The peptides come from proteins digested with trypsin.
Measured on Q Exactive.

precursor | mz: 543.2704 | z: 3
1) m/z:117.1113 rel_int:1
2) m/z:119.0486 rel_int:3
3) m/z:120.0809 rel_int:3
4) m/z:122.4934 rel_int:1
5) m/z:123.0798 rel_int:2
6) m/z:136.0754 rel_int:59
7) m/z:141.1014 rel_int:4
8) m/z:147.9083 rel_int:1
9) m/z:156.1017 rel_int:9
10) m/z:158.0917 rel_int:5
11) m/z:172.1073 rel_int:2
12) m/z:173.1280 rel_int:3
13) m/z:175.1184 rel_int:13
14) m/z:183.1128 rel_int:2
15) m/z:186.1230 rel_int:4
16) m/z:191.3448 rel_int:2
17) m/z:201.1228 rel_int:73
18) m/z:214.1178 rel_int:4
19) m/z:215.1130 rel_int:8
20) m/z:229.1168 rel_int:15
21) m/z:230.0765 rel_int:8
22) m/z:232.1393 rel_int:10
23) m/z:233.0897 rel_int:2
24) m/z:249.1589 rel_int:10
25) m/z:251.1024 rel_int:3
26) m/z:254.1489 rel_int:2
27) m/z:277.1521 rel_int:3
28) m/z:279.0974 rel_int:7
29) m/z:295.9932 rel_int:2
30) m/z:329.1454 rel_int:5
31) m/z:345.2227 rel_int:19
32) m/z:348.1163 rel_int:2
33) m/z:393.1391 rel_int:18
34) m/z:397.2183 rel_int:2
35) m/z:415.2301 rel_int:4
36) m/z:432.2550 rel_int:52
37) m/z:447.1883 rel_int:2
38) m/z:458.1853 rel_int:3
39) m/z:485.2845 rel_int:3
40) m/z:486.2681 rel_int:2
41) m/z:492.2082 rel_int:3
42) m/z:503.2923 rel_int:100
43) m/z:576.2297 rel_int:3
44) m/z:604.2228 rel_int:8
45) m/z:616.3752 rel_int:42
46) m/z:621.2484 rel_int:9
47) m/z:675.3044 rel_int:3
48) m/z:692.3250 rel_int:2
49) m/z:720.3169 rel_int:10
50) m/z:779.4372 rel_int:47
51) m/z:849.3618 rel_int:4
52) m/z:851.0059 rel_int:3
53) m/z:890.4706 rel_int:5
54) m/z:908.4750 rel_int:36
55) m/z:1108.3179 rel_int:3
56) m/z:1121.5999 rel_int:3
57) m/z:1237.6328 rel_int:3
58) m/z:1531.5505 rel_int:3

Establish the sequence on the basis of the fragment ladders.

The uncharged mass of the precursor at m/z 543.2704 (3+) is 1626.789 Da.

Series: y; read from: C-terminus; start: water plus a proton (19.018):
y1 175.1184: +156.1006 = R
y2 232.1393: +57.0209 = G
y3 345.2227: +113.0834 = L/I
y4 432.2550: +87.0323 = S
y5 503.2923: +71.0373 = A
y6 616.3752: +113.0829 = L/I
y7 779.4372: +163.0620 = Y
y8 908.4750: +129.0378 = E
y10 1121.5999: +213.1249 = maybe G + R, or N + V; order not shown
What is left from the last y ion to MH+: 506.20 = a gap of unknown composition

From the N-terminus, the b series, with one proton (1.007) as its origin:
b2 229.1168: +228.1095 = maybe D + L/I, or E + V, or M + P; order not shown
b 621.2484: +392.1316 = a gap of unknown composition
b 720.3169: +99.0685 = V
b 849.3618: +129.0449 = E

Given the precursor mass, the b ion at 229.1168 and the y ion at 1121.5999 break bonds that are 278.09 apart: maybe D + Y, or M + M(+15.99); order not shown
Given the precursor mass, the b ion at 621.2484 and the y ion at 1121.5999 break bonds that are 114.04 apart: N

These singly charged ions give only part of the sequence: <228.1095><278.09>NVEYLASLGR. Any L could be I.

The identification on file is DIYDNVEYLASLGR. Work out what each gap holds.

The gap of 228.1095 is DI, calculated 228.111.
The gap of 278.09 is YD, calculated 278.090.
Calculated mass 1626.789 Da; observed 1626.789 Da.

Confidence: high
Ions assigned:
136.0754 imm. Y
158.0917 y1-NH3
175.1184 y1
186.1230 int NV-CO
201.1228 a2
214.1178 int NV
215.1130 y2-NH3
229.1168 b2
230.0765 int DN
232.1393 y2
249.1589 int IY-CO
251.1024 int YD-CO
277.1521 int IY
279.0974 int YD
329.1454 int DNV
345.2227 y3
393.1391 int YDN
415.2301 y4-NH3
432.2550 y4
458.1853 int DNVE
485.2845 y5-H2O
486.2681 y5-NH3
492.2082 int YDNV
503.2923 y5
604.2228 b5-NH3
616.3752 y6
621.2484 b5
692.3250 a6
720.3169 b6
779.4372 y7
849.3618 b7
890.4706 y8-H2O
908.4750 y8
1121.5999 y10